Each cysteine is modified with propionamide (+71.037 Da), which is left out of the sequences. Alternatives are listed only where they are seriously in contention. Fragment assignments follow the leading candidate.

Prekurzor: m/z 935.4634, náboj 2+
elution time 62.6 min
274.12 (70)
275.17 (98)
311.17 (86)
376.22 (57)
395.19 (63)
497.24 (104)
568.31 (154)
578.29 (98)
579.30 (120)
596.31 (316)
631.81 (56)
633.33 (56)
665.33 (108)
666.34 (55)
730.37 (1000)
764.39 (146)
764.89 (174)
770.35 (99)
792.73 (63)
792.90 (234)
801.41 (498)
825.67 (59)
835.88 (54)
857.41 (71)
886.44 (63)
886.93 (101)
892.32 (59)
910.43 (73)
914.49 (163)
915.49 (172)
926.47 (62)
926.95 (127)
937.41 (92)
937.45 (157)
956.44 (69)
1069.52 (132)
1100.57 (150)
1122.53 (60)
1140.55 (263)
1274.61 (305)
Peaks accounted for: y3 +AGK = 275.17, y4 +T = 376.22, y6 +EQ = 633.33, y7 +P = 730.37, y8 +A = 801.41, y9 +L = 914.49, y10 +W = 1100.57, y11 +C = 1274.61, y14^2 +PGV = 764.39, y15^2 +G = 792.90, y16^2 +E = 857.41, b6 = 497.24, b7 +V = 596.31, b8 +C = 770.35, b9 +W = 956.44, b10 +L = 1069.52, b11 +A = 1140.55, b7-H2O = 578.29, b11-H2O = 1122.53, a7 = 568.31, precursor-H2O^2 = 926.47, precursor-NH3^2 = 926.95, int(VC) = 274.12, int(GPGV) = 311.17, y14^2 iso1 = 764.89, y9 iso1 = 915.49
Proposed peptide: VGEGPGVCWLAPEQTAGK
Confidence: secure, 99%
Formula: C82H128N22O26S
Calculated monoisotopic mass: 1868.9091 Da
Intensity explained: 81%
Backbone bonds with an ion: 12 of 17
Protein: Aminopeptidase B (RNPEP, Q9H4A4)
Protein positions: 144-161
Species: Homo sapiens
Neutral mass: 1868.912 Da
Residues the ladder does not order: V1-G2, P5-G6, E13-Q14, A16-K18

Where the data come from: Taxon: Homo sapiens. Pathological Tau was isolated from post-mortem brains of people with different tauopathies (Alzheimer disease, familial AD, chronic traumatic encephalopathy, corticobasal degeneration, Pick's disease, progressive supranuclear palsy, dementia with Lewy bodies) and healthy controls to map disease-specific post-translational modifications. This subset holds data-dependent acquisition runs of sarkosyl-insoluble Tau fractions from Alzheimer disease and chronic traumatic encephalopathy cases. Proteolysis was carried out with trypsin. Spectra from timsTOF Pro.